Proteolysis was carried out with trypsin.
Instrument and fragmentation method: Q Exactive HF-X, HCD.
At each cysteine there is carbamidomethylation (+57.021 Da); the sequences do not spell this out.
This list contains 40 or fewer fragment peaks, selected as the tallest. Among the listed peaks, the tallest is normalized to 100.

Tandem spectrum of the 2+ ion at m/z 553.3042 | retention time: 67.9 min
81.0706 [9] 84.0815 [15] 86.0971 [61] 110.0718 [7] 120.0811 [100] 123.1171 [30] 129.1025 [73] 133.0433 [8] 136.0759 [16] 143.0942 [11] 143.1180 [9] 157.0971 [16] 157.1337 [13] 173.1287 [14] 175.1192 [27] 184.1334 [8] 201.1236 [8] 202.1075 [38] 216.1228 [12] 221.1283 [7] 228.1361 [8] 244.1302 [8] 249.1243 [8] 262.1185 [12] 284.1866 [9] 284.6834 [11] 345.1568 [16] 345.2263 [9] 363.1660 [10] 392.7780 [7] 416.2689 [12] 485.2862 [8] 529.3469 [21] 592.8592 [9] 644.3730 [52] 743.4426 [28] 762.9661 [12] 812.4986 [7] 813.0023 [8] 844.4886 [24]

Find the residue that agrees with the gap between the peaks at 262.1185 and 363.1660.
The peaks are 101.0475 apart, matching threonine (T) with residue mass 101.0477.

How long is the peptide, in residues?
The peptide has 11 residues.

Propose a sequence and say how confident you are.
GGFTVDLAGIR (very strong)

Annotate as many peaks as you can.
175.1192: y1 | 345.2263: y3 | 529.3469: y5 | 644.3730: y6 | 743.4426: y7 | 844.4886: y8 | 262.1185: b3 | 363.1660: b4 | 345.1568: b4-H2O | 173.1287: TV-CO internal | 201.1236: TV internal | 221.1283: FT-CO internal | 249.1243: FT internal | 86.0971: immonium L/I | 120.0811: immonium F

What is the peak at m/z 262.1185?
That peak, m/z 262.1185, is b3: the first 3 residues (GGF), charge 1+.